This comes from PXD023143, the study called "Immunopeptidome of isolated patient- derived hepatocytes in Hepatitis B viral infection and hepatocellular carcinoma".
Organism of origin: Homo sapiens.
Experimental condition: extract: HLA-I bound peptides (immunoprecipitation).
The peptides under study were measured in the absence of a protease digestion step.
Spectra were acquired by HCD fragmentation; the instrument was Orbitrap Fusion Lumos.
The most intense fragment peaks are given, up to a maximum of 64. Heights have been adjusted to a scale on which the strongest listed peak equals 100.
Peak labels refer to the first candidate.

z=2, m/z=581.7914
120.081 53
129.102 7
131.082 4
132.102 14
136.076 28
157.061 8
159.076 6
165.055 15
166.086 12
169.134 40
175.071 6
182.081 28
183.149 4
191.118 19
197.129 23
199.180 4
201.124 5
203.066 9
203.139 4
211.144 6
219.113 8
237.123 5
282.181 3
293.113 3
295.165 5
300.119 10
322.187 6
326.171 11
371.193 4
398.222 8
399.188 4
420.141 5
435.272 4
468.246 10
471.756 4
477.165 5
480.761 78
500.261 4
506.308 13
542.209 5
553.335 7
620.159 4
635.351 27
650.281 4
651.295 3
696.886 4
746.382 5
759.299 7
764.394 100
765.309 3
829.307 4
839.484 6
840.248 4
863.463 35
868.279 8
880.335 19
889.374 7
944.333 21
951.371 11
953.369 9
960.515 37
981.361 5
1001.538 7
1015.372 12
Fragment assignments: 120.081 Imm-F, 166.086 y1, 169.134 internal PV-CO, 175.071 a2, 197.129 internal PV, 203.066 b2, 300.119 b3, 322.187 y2, 326.171 internal PVE, 371.193 a4, 399.188 b4, 435.272 y3, 471.756 y8-H2O++, 480.761 y8++, 506.308 y4, 635.351 y5, 746.382 y6-H2O, 764.394 y6, 863.463 y7, 960.515 y8
Rank 1: SDPVEEAIRF 99%
Modifications: none
Share of listed intensity explained: 58%
Bond coverage: 8 of 9
Protein: Peroxisomal bifunctional enzyme (EHHADH, Q08426)
Residues: 175-184
Observed mass: 1161.568 Da
Order not shown by the fragments: S1-D2